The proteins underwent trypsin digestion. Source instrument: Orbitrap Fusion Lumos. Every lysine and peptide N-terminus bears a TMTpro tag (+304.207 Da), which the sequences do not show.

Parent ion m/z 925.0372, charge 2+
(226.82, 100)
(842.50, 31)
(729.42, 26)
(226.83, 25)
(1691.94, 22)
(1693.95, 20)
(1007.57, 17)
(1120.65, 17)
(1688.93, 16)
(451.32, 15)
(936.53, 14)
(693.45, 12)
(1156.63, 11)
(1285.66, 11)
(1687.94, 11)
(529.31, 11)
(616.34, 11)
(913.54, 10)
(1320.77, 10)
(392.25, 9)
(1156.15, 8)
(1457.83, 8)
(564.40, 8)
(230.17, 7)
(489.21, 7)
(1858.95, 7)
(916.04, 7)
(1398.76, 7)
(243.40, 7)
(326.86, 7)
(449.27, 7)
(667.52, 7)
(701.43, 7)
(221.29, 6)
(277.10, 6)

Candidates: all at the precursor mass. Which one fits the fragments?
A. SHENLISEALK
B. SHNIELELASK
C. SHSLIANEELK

Option: C; peptide: SHSLIANEELK. Match counts for b and y ions: 9 for A, 7 for B and 17 for C.

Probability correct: 0.99
What each peak is: 392.25 -> b1, 451.32 -> y1, 529.31 -> b2, 564.40 -> y2, 616.34 -> b3, 693.45 -> y3, 701.43 -> a4, 729.42 -> b4, 842.50 -> b5, 913.54 -> b6, 916.04 -> prec-H2O++, 936.53 -> y5, 1007.57 -> y6, 1120.65 -> y7, 1156.63 -> b8, 1285.66 -> b9, 1320.77 -> y9, 1398.76 -> b10, 1457.83 -> y10